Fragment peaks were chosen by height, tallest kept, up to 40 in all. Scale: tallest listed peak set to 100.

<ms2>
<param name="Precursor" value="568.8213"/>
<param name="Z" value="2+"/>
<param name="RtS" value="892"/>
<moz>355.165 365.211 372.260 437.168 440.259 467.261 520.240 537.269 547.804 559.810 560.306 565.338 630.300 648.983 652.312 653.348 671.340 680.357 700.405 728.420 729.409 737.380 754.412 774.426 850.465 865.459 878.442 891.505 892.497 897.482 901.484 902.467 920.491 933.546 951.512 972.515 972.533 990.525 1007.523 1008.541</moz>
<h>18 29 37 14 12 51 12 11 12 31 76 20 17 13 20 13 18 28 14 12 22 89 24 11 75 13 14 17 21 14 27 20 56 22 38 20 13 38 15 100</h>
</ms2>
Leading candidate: KGTIGDVTFAK
Confidence: confident
Next best: none found
Modified residues: none; Calculated monoisotopic mass: 1135.6237 Da; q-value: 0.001; Organism: Pichia kluyveri; Observed mass: 1135.628 Da; Termini: one end was not made by the enzyme; Order taken from the database: V7-T8, F9-A10
Marked peaks: 365.21 [y3]; 467.26 [y9-H2O(2+)]; 559.81 [prec-H2O(2+)]; 560.31 [prec-NH3(2+)]; 565.34 [y5]; 680.36 [y6]; 737.38 [y7]; 754.41 [b8-H2O]; 850.47 [y8]; 901.48 [b9-H2O]; 902.47 [b9-NH3]; 951.51 [y9]; 972.52 [b10-H2O]; 990.53 [b10]; 1008.54 [y10]

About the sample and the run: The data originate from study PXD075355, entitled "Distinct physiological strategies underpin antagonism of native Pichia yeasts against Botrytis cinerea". Species listed for the study: Pichia kudriavzevii and Pichia kluyveri. The sample: material: cells from culture; treatment: mono-culture. Protease: trypsin. The mass spectrometer was timsTOF Pro.